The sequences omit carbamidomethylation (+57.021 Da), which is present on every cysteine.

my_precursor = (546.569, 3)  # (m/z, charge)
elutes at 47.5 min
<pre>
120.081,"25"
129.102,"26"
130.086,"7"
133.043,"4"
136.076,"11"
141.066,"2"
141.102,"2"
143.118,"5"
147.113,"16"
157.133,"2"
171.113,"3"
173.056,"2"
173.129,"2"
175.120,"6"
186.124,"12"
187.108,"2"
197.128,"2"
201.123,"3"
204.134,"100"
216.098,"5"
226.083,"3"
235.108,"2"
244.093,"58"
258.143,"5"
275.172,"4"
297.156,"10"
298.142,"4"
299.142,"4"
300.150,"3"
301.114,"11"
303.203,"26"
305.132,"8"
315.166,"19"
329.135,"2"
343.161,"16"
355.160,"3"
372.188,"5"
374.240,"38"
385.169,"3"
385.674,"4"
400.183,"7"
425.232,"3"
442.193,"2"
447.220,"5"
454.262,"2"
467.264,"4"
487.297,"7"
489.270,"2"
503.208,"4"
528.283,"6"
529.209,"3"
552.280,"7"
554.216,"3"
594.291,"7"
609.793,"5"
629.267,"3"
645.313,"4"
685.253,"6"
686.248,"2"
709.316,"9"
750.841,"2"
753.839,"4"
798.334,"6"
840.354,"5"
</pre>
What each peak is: 147.11 = y1, 275.17 = y2, 447.22 = y4, 594.29 = y5, 709.32 = y6, 355.16 = y6(2+), 840.35 = y7, 554.22 = b5, 685.25 = b6, 798.33 = b7, 129.10 = y1-18, 130.09 = y1-17, 258.14 = y2-17, 372.19 = y3-18, 120.08 = imm. F, 133.04 = imm. C(cam)
Shortlist: {"ANAHCMLMN(+0.98)FGDQK": "99%"}
Calculated mass: 1636.6796 Da
Explained intensity: 24%
Cleavages seen: 8 of 13
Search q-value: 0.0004
Order not shown by the fragments: A1-C5, G11-D12

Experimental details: The sample originates from Dicentrarchus labrax. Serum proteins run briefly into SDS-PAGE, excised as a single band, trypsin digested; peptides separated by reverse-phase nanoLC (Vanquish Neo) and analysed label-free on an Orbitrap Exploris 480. Sample details: material: blood serum. Peptides were produced with trypsin as the protease. Run on Orbitrap Exploris 480.